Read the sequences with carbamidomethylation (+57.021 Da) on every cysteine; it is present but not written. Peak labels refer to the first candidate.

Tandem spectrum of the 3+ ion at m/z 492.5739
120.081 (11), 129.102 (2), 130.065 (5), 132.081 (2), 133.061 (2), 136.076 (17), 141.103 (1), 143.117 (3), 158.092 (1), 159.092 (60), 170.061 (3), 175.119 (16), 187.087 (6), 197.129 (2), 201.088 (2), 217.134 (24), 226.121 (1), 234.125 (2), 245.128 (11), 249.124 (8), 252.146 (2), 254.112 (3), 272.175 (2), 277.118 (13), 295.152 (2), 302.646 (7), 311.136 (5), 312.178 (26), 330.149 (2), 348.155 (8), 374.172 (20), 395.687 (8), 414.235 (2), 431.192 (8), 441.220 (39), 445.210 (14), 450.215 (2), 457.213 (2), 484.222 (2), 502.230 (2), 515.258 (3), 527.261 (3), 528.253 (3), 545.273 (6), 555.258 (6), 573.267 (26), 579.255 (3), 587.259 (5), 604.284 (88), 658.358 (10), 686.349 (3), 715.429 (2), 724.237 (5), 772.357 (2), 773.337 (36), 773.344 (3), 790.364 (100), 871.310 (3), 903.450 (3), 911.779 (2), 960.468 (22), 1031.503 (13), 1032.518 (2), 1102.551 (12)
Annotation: y1 (175.119) | y2 (312.178) | y3 (441.220) | y4 (604.284) | y4^2 (302.646) | y5 (790.364) | y5^2 (395.687) | y6 (903.450) | y7 (960.468) | y8 (1031.503) | y9 (1102.551) | b2 (245.128) | b3 (374.172) | b4 (445.210) | b6 (573.267) | b7 (686.349) | y1-NH3 (158.092) | y2-NH3 (295.152) | y4-NH3 (587.259) | y5-H2O (772.357) | y5-NH3 (773.337) | b6-H2O (555.258) | a2 (217.134) | a6 (545.273) | a7 (658.358) | EA internal (201.088) | FE-CO internal (249.124) | FE internal (277.118) | FEA internal (348.155) | imm. F (120.081) | imm. Y (136.076) | imm. W (159.092)
Proposed sequence: PFEAAGIWYEHR
Confidence: 0.99
PTMs: none
Monoisotopic mass: 1474.6993 Da
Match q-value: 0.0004
From protein: Isocitrate dehydrogenase [NADP] (LOC113504438, A0A7E5WQ99)
Residues: 271-282
Precursor neutral mass: 1474.700 Da
Residues the ladder does not order: P1-F2

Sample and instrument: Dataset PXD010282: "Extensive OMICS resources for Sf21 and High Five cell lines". The study covers Spodoptera frugiperda and Trichoplusia ni. Sample details: strain: High Five; material: cells; extract: tryptic peptides, high pH reversed-phase prefractionated; method: MaxQuant Andromeda peak list, HCD FTMS. The peptides result from digestion with trypsin. Processing: isotope clusters collapsed and converted to charge 1; other peaks left as measured.